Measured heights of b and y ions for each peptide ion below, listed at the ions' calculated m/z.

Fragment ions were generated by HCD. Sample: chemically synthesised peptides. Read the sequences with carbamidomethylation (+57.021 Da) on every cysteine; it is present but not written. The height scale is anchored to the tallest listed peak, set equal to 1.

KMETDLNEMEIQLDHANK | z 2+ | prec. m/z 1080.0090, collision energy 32
147.11:0.110 = y1;
260.14:0.180 = b2;
261.16:0.400 = y2;
332.19:0.410 = y3;
389.19:0.420 = b3;
469.25:1.000 = y4;
490.23:0.150 = b4;
584.28:0.430 = y5;
605.26:0.500 = b5;
697.36:0.360 = y6;
718.34:0.370 = b6;
825.42:0.330 = y7;
832.39:0.140 = b7;
885.92:0.100 = y15^2+;
914.42:0.130 = b15^2+;
938.51:0.370 = y8;
950.44:0.150 = y16^2+;
961.43:0.260 = b8;
1015.96:0.160 = y17^2+;
1067.55:0.280 = y9;
1092.47:0.170 = b9;
1198.59:0.510 = y10;
1221.51:0.340 = b10;
1327.63:0.310 = y11;
1334.60:0.190 = b11;
1441.67:0.490 = y12;
1554.76:0.290 = y13;
1669.79:0.130 = y14;
1690.77:0.190 = b14

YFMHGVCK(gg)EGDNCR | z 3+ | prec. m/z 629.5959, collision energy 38
175.12:0.280 = y1;
311.14:0.180 = b2;
335.15:0.100 = y2;
449.19:0.670 = y3;
564.22:0.180 = y4;
579.24:0.060 = b4;
621.24:1.000 = y5;
636.26:0.200 = b5;
723.30:0.150 = y11^2+;
735.33:0.160 = b6;
750.28:0.610 = y6;
895.36:0.120 = b7;
992.42:0.140 = y7;
1152.45:0.090 = y8;
1251.52:0.080 = y9;
1308.54:0.140 = y10

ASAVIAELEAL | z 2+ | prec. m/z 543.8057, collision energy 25
132.10:0.960 = y1;
159.08:0.060 = b2;
203.14:1.000 = y2;
230.11:0.160 = b3;
329.18:0.600 = b4;
332.18:0.160 = y3;
442.27:0.480 = b5;
445.27:0.260 = y4;
513.30:0.360 = b6;
574.31:0.210 = y5;
642.35:0.360 = b7;
645.35:0.290 = y6;
755.43:0.330 = b8;
758.43:0.220 = y7;
884.47:0.610 = b9;
955.51:0.280 = b10

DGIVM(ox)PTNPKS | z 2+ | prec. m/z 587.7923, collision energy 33
106.05:0.050 = y1;
173.06:0.050 = b2;
234.14:0.050 = y2;
286.14:0.640 = b3;
322.17:0.020 = y6^2+;
331.20:0.290 = y3;
385.21:0.160 = b4;
395.69:0.060 = y7^2+;
445.24:0.150 = y4;
532.24:0.040 = b5;
546.29:0.040 = y5;
643.34:1.000 = y6;
790.38:0.370 = y7;
889.44:0.250 = y8

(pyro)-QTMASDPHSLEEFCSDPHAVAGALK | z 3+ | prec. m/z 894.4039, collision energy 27
147.11:0.240 = y1;
260.20:0.090 = y2;
344.13:0.190 = b3;
383.73:0.080 = y8^2+;
388.26:0.060 = y4;
415.16:0.130 = b4;
432.26:1.000 = y9^2+;
459.29:0.070 = y5;
533.29:0.050 = y11^2+;
558.36:0.060 = y6;
613.30:0.050 = y12^2+;
629.40:0.170 = y7;
655.27:0.050 = b12^2+;
686.84:0.090 = y13^2+;
815.88:0.080 = y15^2+;
851.34:0.070 = b8;
863.51:0.290 = y9;
872.42:0.330 = y16^2+;
915.94:0.110 = y17^2+;
1032.99:0.300 = y19^2+;
1065.57:0.070 = y11;
1090.51:0.080 = y20^2+;
1111.96:0.100 = b20^2+;
1134.02:0.060 = y21^2+;
1211.51:0.110 = b23^2+;
1225.60:0.070 = y12;
1309.54:0.110 = b12;
1456.60:0.080 = b13;
1818.69:0.080 = b16

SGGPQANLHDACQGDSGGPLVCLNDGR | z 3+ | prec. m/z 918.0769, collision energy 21
175.12:0.030 = y1;
232.14:0.100 = y2;
347.17:0.050 = y3;
417.20:0.020 = y7^2+;
427.19:0.030 = b5;
461.21:0.150 = y4;
498.23:0.050 = b6;
522.27:0.380 = y9^2+;
550.78:0.170 = y10^2+;
574.29:0.150 = y5;
579.29:0.080 = y11^2+;
622.81:0.110 = y12^2+;
668.79:0.100 = b13^2+;
697.30:0.080 = b14^2+;
708.83:0.070 = y14^2+;
734.33:1.000 = y6;
754.81:0.330 = b15^2+;
772.86:0.090 = y15^2+;
798.33:0.230 = b16^2+;
826.84:0.100 = b17^2+;
833.39:0.340 = y7;
852.88:0.050 = y16^2+;
855.35:0.400 = b18^2+;
862.42:0.030 = b9;
888.39:0.040 = y17^2+;
945.91:0.020 = y18^2+;
960.42:0.370 = b20^2+;
977.44:0.050 = b10;
1009.95:0.590 = b21^2+;
1014.44:0.050 = y19^2+;
1043.53:0.400 = y9;
1048.48:0.070 = b11;
1089.97:0.100 = b22^2+;
1100.55:0.160 = y10;
1128.00:0.080 = y21^2+;
1146.51:0.100 = b23^2+;
1157.57:0.230 = y11;
1163.52:0.110 = y22^2+;
1203.53:0.030 = b24^2+;
1208.51:0.050 = b12;
1244.61:0.130 = y12;
1261.05:0.040 = b25^2+;
1336.57:0.050 = b13;
1359.63:0.050 = y13;
1416.65:0.110 = y14;
1508.62:0.050 = b15;
1652.67:0.040 = b17;
1709.69:0.110 = b18